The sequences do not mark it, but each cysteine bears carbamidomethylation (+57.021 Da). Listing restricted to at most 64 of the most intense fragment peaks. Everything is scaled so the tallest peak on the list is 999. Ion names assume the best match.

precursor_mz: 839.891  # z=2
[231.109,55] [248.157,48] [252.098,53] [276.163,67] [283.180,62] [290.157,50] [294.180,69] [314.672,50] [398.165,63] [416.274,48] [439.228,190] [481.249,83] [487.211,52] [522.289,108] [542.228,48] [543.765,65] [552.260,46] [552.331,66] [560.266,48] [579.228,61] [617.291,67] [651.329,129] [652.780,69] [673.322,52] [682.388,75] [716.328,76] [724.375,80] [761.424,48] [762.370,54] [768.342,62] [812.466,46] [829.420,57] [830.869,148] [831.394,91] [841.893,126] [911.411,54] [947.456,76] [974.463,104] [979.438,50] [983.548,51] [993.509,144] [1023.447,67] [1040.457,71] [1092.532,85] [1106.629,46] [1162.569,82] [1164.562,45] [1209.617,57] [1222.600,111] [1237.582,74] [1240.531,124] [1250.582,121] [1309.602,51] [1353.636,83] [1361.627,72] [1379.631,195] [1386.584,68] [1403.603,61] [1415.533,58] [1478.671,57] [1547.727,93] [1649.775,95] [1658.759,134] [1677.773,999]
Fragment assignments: 294.18 = y2, 522.29 = y4, 651.33 = y5, 911.41 = y7, 1040.46 = y8, 1240.53 = y10, 1403.60 = y11, 439.23 = b3, 768.34 = b6, 762.37 = y6-H2O, 1386.58 = y11-NH3, 830.87 = parent-H2O++
Peptide call: KFYEAEMEELDFK
Assignment confidence: confident, 99%
Mods: none; Share of listed intensity explained: 19%; Bond coverage: 7 of 12; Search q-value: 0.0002; Measured neutral mass: 1677.767 Da

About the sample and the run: Material from Mus musculus was analysed. Recorded for this sample: material: sperm from caudal epididymis; time: 8 weeks old; multiplexed genotypes: Tmem232 knockout and wild type. Protease used: trypsin. The mass spectrometer used for acquisition was timsTOF Pro. Charge deconvolution was applied to those fragments whose charge was readable.